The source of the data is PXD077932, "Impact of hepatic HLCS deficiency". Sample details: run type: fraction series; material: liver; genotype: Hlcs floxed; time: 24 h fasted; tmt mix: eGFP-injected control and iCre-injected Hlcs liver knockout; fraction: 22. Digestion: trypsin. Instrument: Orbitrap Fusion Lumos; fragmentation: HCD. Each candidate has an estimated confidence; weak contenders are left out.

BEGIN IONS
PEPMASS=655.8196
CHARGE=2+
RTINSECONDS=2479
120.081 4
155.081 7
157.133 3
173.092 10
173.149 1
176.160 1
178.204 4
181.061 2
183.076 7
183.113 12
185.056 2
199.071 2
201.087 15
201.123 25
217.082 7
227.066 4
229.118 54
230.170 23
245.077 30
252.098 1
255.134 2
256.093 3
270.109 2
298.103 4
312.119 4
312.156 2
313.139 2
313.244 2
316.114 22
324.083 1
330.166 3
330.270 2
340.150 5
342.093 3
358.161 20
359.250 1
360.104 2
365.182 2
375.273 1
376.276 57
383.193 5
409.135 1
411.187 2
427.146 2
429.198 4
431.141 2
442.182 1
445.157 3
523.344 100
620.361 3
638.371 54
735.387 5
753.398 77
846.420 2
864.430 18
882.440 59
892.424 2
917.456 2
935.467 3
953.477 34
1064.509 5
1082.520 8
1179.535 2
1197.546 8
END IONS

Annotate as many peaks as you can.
[(376.276, "y1"), (523.344, "y2"), (638.371, "y3"), (753.398, "y4"), (882.440, "y5"), (953.477, "y6"), (1082.520, "y7"), (1197.546, "y8"), (229.118, "b2"), (358.161, "b3"), (429.198, "b4"), (359.250, "y1-NH3"), (620.361, "y3-H2O"), (735.387, "y4-H2O"), (864.430, "y5-H2O"), (935.467, "y6-H2O"), (1064.509, "y7-H2O"), (1179.535, "y8-H2O"), (340.150, "b3-H2O"), (411.187, "b4-H2O"), (201.123, "a2"), (330.166, "a3"), (173.092, "internal-EA-CO"), (183.076, "internal-EA-H2O"), (201.087, "internal-EA"), (217.082, "internal-DE-CO"), (227.066, "internal-DE-H2O"), (245.077, "internal-DE"), (298.103, "internal-DEA-H2O"), (316.114, "internal-DEA"), (342.093, "internal-EDD-H2O"), (360.104, "internal-EDD"), (431.141, "internal-AEDD"), (445.157, "internal-DEAE"), (120.081, "Imm-F"), (230.170, "tag ion")]

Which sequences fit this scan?
LDEAEDDFK(tmt) (confident, 99%)

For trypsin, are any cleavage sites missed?
No, none.

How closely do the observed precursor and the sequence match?
The theoretical value, m/z 655.8193, yields a relative error of +0.4 ppm.